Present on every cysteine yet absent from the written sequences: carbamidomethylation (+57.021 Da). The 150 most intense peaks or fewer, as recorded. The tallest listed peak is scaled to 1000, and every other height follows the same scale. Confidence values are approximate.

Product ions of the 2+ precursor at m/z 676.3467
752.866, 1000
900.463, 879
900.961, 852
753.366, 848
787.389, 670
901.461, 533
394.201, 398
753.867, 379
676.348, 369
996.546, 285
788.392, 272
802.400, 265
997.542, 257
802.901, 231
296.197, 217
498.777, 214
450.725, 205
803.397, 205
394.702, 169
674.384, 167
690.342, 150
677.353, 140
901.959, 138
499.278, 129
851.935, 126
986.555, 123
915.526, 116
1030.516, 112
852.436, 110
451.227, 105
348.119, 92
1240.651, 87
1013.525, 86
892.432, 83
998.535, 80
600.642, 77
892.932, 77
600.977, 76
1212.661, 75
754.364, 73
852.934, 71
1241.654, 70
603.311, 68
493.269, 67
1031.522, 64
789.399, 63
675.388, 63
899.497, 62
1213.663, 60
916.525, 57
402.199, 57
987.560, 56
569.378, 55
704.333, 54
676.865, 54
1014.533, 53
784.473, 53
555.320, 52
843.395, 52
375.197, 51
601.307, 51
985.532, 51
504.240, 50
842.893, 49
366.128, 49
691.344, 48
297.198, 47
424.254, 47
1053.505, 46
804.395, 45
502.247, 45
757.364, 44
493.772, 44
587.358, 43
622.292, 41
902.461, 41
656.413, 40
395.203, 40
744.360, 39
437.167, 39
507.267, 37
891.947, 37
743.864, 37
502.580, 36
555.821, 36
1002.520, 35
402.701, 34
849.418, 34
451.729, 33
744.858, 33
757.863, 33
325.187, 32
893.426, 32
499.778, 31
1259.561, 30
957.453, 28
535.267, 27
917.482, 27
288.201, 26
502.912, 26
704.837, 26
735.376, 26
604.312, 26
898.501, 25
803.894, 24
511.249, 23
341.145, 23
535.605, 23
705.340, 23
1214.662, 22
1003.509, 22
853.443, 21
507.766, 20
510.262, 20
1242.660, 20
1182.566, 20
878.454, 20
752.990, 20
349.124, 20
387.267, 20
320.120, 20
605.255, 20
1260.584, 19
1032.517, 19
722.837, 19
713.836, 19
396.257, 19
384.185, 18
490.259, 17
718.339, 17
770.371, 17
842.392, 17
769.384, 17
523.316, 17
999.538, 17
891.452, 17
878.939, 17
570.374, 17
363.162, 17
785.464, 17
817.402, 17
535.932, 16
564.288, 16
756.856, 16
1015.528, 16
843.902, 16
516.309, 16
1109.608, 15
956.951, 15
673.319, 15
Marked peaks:
  288.201 y2
  348.119 b3-H2O
  349.124 b3-H2O+i
  366.128 b3
  387.267 y3
  437.167 b4
  516.309 y4
  587.358 y5
  674.384 y6
  675.388 y6+i
  676.348 parent^2
  898.501 y8-NH3
  915.526 y8
  916.525 y8+i
  986.555 y9
  987.560 y9+i
Call: DSYAQLSAEVLR [0.90]
Mods: none
Mass error: +0.7 ppm
Backbone bonds with an ion: 7 of 11
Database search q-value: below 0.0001
From protein: Conserved domain protein (MXAN_5334, Q1D1I9)
Observed mass: 1350.679 Da
Order taken from the database: D1-Y3, Q5-L6, L11-R12

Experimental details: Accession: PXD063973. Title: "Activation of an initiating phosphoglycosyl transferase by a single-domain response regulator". Organism: Myxococcus xanthus DK 1622. Sample conditions: strain: DK1622 background; material: cells. Digest: trypsin. Acquisition details: instrument Orbitrap Exploris 480, fragmentation HCD.